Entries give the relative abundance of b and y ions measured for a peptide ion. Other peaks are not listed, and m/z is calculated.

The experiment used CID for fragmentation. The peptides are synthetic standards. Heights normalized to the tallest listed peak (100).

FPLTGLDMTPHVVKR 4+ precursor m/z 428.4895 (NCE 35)
175.119 5 y1
213.475 4 y5+++
245.128 4 b2
245.826 4 y6+++
251.179 1 y4++
303.214 2 y2
319.708 6 y5++
323.188 20 y8+++
358.213 6 b3
361.531 41 y9+++
368.235 68 y6++
399.225 13 y10+++
402.282 5 y3
418.233 1 y11+++
418.759 100 y7++
451.915 3 y12+++
459.260 9 b4
484.279 60 y8++
489.610 14 y13+++
501.351 4 y4
512.946 2 b14+++
516.282 56 b5
521.961 10 y14+++
541.792 67 y9++
598.334 5 y10++
605.800 2 b11++
626.845 3 y11++
629.366 24 b6
638.410 1 y5
655.334 1 b12++
735.462 1 y6
744.393 18 b7
782.437 1 y14++
875.433 3 b8

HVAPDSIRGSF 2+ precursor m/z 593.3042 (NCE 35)
166.086 1 y1
237.135 38 b2
253.118 1 y2
290.166 31 y5++
304.145 1 b6++
308.172 10 b3
310.140 1 y3
391.196 1 y7++
405.224 1 b4
438.738 2 b8++
439.722 5 y8++
466.241 1 y4
467.249 1 b9++
475.241 1 y9++
510.765 4 b10++
520.251 6 b5
524.775 1 y10++
579.325 1 y5
607.283 1 b6
666.357 13 y6
720.367 1 b7
781.384 3 y7
878.437 50 y8
933.490 1 b9
949.474 100 y9
1020.522 1 b10
1048.542 11 y10

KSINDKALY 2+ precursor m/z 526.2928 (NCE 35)
182.081 18 y1
216.134 3 b2
222.134 1 b4++
279.648 1 b5++
295.165 23 y2
305.166 1 y5++
329.218 5 b3
343.695 1 b6++
362.187 2 y6++
366.202 2 y3
379.214 4 b7++
418.729 3 y7++
435.756 100 b8++
443.261 3 b4
462.245 1 y8++
494.297 17 y4
558.288 19 b5
609.324 6 y5
686.383 25 b6
723.367 16 y6
757.420 27 b7
836.451 14 y7
870.504 17 b8
923.483 43 y8

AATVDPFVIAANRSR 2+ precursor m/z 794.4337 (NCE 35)
244.129 1 b3
262.151 1 y2
343.198 1 b4
394.230 1 y7++
418.252 1 y3
443.764 1 y8++
458.225 1 b5
517.299 1 y9++
532.295 1 y4
555.277 1 b6
565.825 100 y10++
603.332 1 y5
623.339 1 y11++
663.862 1 b13++
672.873 1 y12++
674.369 1 y6
702.346 1 b7
707.378 1 b14++
723.397 1 y13++
758.915 1 y14++
787.453 1 y7
801.414 1 b8
886.522 1 y8
914.498 1 b9
985.535 1 b10
1033.590 1 y9
1130.643 1 y10
1170.615 1 b12
1245.670 1 y11
1326.716 1 b13
1344.738 1 y12
1413.749 1 b14

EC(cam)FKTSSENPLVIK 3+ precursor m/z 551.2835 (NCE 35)
260.197 19 y2
283.126 1 b4++
285.205 25 y5++
290.081 4 b2
333.649 2 b5++
342.226 18 y6++
359.265 32 y3
377.165 2 b6++
437.149 2 b3
450.263 13 y8++
472.349 8 y4
485.203 5 b8++
493.779 32 y9++
542.224 14 b9++
565.244 2 b4
569.402 100 y5
608.351 27 y11++
647.293 9 b11++
666.292 3 b5
681.885 71 y12++
683.445 97 y6
696.827 2 b12++
753.324 4 b6
753.369 4 b13++
761.900 3 y13++
812.488 16 y7
840.356 1 b7
899.520 14 y8
969.398 2 b8
986.552 1 y9
1083.441 1 b9
1087.599 1 y10

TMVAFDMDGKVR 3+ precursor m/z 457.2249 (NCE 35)
175.119 1 y1
230.156 1 y4++
233.095 10 b2
274.187 1 y2
332.164 3 b3
353.189 1 y6++
402.282 1 y3
403.201 1 b4
410.703 1 y7++
459.304 1 y4
484.237 4 y8++
519.755 14 y9++
548.744 2 b10++
550.269 1 b5
569.290 100 y10++
574.331 1 y5
598.278 1 b11++
634.810 2 y11++
665.296 1 b6
705.371 1 y6
796.337 1 b7
820.398 1 y7
911.364 1 b8
967.467 1 y8
968.385 1 b9
1038.504 1 y9
1096.480 1 b10

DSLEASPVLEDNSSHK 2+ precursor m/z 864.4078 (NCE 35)
284.172 1 y2
316.150 2 b3
371.204 2 y3
445.193 5 b4
458.236 2 y4
465.220 1 y8++
516.230 7 b5
563.280 7 y10++
572.279 9 y5
603.262 12 b6
606.796 7 y11++
642.315 10 y12++
687.306 14 y6
700.315 1 b7
706.836 10 y13++
763.378 10 y14++
791.355 1 b15++
799.383 7 b8
806.894 22 y15++
816.348 20 y7
912.467 5 b9
929.432 22 y8
1028.501 4 y9
1041.510 3 b10
1125.553 100 y10
1156.537 2 b11
1212.585 38 y11
1270.580 1 b12
1283.623 18 y12
1357.612 1 b13
1412.665 3 y13
1444.644 1 b14
1525.749 1 y14
1581.703 2 b15

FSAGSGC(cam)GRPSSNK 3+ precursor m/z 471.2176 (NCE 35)
147.113 1 y1
218.114 1 y4++
235.108 14 b2
261.156 1 y2
266.640 1 y5++
306.145 4 b3
344.690 1 y6++
363.166 1 b4
373.201 1 y7++
435.220 1 y4
440.690 1 b9++
450.198 2 b5
453.217 2 y8++
481.727 5 y9++
489.217 1 b10++
525.243 7 y10++
532.273 1 y5
553.754 28 y11++
576.249 1 b12++
589.273 100 y12++
632.789 26 y13++
633.270 26 b13++
667.250 1 b7
688.374 1 y6
724.272 1 b8
745.395 1 y7
1049.479 1 y10

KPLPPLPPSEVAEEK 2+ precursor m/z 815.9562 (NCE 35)
276.155 9 y2
339.239 14 b3
372.244 1 b7++
396.193 1 y7++
405.198 2 y3
420.771 1 b8++
436.292 5 b4
464.287 1 b9++
476.235 5 y4
493.245 5 y9++
533.345 3 b5
549.787 2 y10++
575.304 7 y5
578.342 3 b11++
598.314 4 y11++
613.861 4 b12++
646.840 100 y12++
678.382 7 b13++
703.382 6 y13++
704.346 3 y6
742.903 16 b14++
743.481 11 b7
751.909 18 y14++
791.378 3 y7
840.534 2 b8
888.431 9 y8
927.566 1 b9
985.484 45 y9
1056.609 11 b10
1098.568 4 y10
1155.677 6 b11
1195.620 20 y11
1226.714 7 b12
1292.673 88 y12
1355.757 19 b13
1405.757 9 y13
1484.800 9 b14
1502.810 3 y14